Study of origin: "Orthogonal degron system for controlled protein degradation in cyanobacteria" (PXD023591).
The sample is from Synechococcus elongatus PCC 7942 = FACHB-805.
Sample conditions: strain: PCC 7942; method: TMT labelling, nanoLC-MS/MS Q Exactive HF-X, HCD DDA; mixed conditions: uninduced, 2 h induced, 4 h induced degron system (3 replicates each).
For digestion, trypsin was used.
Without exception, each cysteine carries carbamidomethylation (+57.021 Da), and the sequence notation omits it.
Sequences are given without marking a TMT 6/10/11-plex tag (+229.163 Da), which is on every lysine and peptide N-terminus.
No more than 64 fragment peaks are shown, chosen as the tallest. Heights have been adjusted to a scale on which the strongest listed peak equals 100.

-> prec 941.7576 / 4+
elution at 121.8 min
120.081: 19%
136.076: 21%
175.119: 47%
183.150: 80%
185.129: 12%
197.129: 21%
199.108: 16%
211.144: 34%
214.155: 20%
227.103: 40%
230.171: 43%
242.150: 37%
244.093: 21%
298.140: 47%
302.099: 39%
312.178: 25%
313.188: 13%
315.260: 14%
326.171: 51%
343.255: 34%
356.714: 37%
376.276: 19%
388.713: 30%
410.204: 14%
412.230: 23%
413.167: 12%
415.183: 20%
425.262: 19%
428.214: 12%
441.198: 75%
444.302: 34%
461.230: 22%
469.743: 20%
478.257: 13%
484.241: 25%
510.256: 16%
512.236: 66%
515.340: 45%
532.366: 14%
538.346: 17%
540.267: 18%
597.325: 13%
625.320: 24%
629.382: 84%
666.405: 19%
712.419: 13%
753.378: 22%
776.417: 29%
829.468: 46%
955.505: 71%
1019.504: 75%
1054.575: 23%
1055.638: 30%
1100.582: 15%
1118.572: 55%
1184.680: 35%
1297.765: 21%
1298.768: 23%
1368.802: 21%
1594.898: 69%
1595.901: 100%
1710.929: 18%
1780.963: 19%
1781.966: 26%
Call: ITANM[Oxidation]QDVPIDDAIQIADPEALEIIYQLLHR (99%)
Mods: oxidation on M5
Elemental formula: C164[13C]4H272N41[15N]O53S
Calculated monoisotopic mass: 3762.9705 Da
Share of listed intensity explained: 70%
Backbone bonds with an ion: 19 of 30
From protein: cysteine synthase (Synpcc7942_0171, Q31RW6)
Protein positions: 280-310
Stretches of unproven order: Q6-D7, P9-I16, A17-D18, P19-E20
Labelled peaks: 136.076 is immonium Y; 175.119 is y1; 230.171 is whole tag; 298.140 is internal PEA; 302.099 is internal DDA; 312.178 is y2; 313.188 is internal AIQ; 315.260 is a1; 326.171 is internal PID; 343.255 is b1; 413.167 is internal ADPE; 415.183 is internal IDDA; 425.262 is y3; 428.214 is internal DAIQ; 441.198 is internal PIDD; 444.302 is b2; 512.236 is internal PIDDA; 515.340 is b3; 538.346 is y4; 540.267 is internal PEALE; 625.320 is internal PIDDAI; 629.382 is b4; 666.405 is y5; 712.419 is b5-CH4SO; 776.417 is b5; 829.468 is y6; 955.505 is b7-CH4SO; 1019.504 is b7; 1054.575 is b8-CH4SO; 1055.638 is y8; 1118.572 is b8; 1184.680 is y9; 1297.765 is y10; 1298.768 is y10 isotope; 1368.802 is y11; 1594.898 is y13; 1595.901 is y13 isotope; 1780.963 is y15; 1781.966 is y15 isotope